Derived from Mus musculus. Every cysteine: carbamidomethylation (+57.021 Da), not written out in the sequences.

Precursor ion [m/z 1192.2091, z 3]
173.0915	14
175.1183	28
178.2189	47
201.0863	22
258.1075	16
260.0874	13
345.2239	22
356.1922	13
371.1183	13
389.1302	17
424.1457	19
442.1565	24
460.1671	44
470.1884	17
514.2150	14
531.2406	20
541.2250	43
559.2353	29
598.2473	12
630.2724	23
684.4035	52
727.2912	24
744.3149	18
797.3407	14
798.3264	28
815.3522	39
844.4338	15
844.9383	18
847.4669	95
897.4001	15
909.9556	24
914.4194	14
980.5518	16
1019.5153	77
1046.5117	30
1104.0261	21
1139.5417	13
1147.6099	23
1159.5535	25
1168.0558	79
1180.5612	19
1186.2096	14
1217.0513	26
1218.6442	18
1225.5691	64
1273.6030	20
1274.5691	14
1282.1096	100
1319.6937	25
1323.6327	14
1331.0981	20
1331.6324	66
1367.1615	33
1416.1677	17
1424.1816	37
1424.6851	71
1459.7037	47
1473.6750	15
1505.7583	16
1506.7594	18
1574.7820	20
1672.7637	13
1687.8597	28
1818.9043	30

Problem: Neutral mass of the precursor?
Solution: From (m/z − 1.00728) × 3 we get 3573.605 Da.

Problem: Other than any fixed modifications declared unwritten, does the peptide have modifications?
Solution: Yes, list phosphorylation on S20.

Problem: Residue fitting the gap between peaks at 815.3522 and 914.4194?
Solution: The two peaks differ by 99.0672; this matches valine (V), residue mass 99.0684.

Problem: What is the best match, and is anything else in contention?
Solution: AEGSDVANAVLDGADCIMLS[+79.9663]GETAKGDYPLEAVR [99%]

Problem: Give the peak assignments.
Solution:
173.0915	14 a2
175.1183	28 y1
178.2189	47 unknown
201.0863	22 b2
258.1075	16 b3
260.0874	13 int(GSD)
345.2239	22 y3
356.1922	13 int(VANA)
371.1183	13 unknown
389.1302	17 int(EGSD)
424.1457	19 unknown
442.1565	24 b5-H2O
460.1671	44 b5
470.1884	17 unknown
514.2150	14 unknown
531.2406	20 a6
541.2250	43 b6-H2O
559.2353	29 b6
598.2473	12 unknown
630.2724	23 b7
684.4035	52 y6
727.2912	24 b8-NH3
744.3149	18 b8
797.3407	14 b9-H2O
798.3264	28 b9-NH3
815.3522	39 b9
844.4338	15 y16-H3PO4++
844.9383	18 y16-H3PO4++ 13C
847.4669	95 y7
897.4001	15 b10-NH3
909.9556	24 y17-H3PO4++
914.4194	14 b10
980.5518	16 unknown
1019.5153	77 y9
1046.5117	30 y19-H3PO4++
1104.0261	21 y20-H3PO4++
1139.5417	13 y21-H3PO4++
1147.6099	23 y10
1159.5535	25 parent-H3PO4+++
1168.0558	79 y22-H3PO4++
1180.5612	19 unknown
1186.2096	14 parent-H2O+++
1217.0513	26 y22++
1218.6442	18 y11
1225.5691	64 y23-H3PO4++
1273.6030	20 unknown
1274.5691	14 unknown
1282.1096	100 y24-H3PO4++
1319.6937	25 y12
1323.6327	14 unknown
1331.0981	20 y24++
1331.6324	66 unknown
1367.1615	33 y26-H3PO4++
1416.1677	17 unknown
1424.1816	37 y27-H3PO4++
1424.6851	71 y27-H3PO4++ 13C
1459.7037	47 y28-H3PO4++
1473.6750	15 unknown
1505.7583	16 y14
1506.7594	18 y14 13C
1574.7820	20 y15-H3PO4
1672.7637	13 y15
1687.8597	28 y16-H3PO4
1818.9043	30 y17-H3PO4

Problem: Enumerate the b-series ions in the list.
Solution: b2, b3, b5, b6, b7, b8, b9 and b10.